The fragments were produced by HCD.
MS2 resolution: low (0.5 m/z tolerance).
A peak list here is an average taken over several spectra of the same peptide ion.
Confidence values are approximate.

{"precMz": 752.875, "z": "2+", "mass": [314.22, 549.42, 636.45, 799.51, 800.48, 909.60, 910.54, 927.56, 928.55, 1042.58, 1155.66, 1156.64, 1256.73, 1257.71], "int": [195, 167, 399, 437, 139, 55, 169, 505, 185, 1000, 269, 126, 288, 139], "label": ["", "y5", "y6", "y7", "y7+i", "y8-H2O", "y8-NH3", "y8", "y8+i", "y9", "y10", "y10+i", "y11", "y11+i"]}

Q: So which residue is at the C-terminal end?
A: R, that is, arginine.

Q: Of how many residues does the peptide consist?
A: Peptide length = 13 residues.

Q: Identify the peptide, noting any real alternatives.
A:
  FTTIDQYSGLGFR (firm, 99%)

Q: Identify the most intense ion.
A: Assignment for m/z 1042.58: y9, i.e. the last 9 residues (DQYSGLGFR), charge 1+.